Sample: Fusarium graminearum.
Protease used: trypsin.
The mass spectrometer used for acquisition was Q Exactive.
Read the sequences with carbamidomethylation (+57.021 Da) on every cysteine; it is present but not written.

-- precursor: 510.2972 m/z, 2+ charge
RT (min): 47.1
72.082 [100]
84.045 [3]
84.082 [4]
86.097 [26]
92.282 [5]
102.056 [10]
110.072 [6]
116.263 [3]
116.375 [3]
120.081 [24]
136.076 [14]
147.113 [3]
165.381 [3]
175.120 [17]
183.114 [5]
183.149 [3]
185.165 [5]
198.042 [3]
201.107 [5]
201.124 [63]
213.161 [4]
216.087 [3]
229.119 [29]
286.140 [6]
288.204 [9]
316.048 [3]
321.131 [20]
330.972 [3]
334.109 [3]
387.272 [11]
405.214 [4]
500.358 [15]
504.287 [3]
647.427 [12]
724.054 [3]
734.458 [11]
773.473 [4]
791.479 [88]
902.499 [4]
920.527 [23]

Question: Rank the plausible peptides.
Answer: VEGSFLVLR [0.99]

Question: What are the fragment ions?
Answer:
- 72.082: imm V
- 84.045: imm E-H2O
- 86.097: imm L/I
- 102.056: imm E
- 120.081: imm F
- 175.120: y1
- 185.165: internal LV-CO
- 201.124: a2
- 213.161: internal LV
- 229.119: b2
- 286.140: b3
- 288.204: y2
- 387.272: y3
- 405.214: internal GSFL
- 500.358: y4
- 647.427: y5
- 734.458: y6
- 773.473: y7-H2O
- 791.479: y7
- 920.527: y8